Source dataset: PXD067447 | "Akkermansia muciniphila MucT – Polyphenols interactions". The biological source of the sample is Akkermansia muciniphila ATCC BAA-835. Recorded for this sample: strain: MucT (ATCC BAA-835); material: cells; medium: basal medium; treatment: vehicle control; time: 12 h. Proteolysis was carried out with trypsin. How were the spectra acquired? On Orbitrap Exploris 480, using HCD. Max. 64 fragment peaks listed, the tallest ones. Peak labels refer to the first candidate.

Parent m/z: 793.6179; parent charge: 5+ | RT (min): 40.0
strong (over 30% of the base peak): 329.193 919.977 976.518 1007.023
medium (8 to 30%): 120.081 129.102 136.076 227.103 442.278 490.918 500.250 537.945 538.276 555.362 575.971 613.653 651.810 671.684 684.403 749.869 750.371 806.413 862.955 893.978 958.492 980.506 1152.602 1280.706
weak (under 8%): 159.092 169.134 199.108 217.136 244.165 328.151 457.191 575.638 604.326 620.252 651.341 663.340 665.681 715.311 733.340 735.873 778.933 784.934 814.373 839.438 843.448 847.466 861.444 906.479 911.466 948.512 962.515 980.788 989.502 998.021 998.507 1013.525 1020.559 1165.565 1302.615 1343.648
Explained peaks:
y3 329.193
y4 442.278
y5 555.362
y6 684.403
y7 847.466
y8 948.512
y10 1152.602
y11 1280.706
y13(2+) 778.933
y14(2+) 843.448
y15(2+) 893.978
y16(2+) 958.492
y17(2+) 1007.023
y17(3+) 671.684
b10 1165.565
b11 1302.615
b11(2+) 651.810
b13(2+) 749.869
b13(3+) 500.250
b14(2+) 806.413
b14(3+) 537.945
b15(2+) 862.955
b15(3+) 575.638
b16(2+) 919.977
b16(3+) 613.653
b17(2+) 976.518
b17(3+) 651.341
y17-18(2+) 998.021
y17-17(2+) 998.507
b16-17(2+) 911.466
a2 217.136
int. PE-28 199.108
int. PE 227.103
int. PET 328.151
int. PETE 457.191
int. PETEYL 733.340
imm(F) 120.081
imm(Y) 136.076
b14(3+) isotope 538.276
b15(3+) isotope 575.971
b13(2+) isotope 750.371
Ranking: {"LMQQHGQRADHPVLLNIPETEYLKGFTYELLPGR": "99%"}
Modifications: none
Chemical formula: C179H279N49O51S
Precursor mass error: +1.7 ppm
Explained intensity: 81%
Backbone bonds with an ion: 19 of 33
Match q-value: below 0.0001
Source protein: Putative SAM-dependent methyltransferase (Amuc_1821, B2UN28)
Protein positions: 361-394
Protein's organism: Akkermansia muciniphila
Precursor neutral mass: 3963.053 Da
Residues whose order the peaks leave open: L1-D10, P12-V13, Y22-L23, G25-F26, P32-R34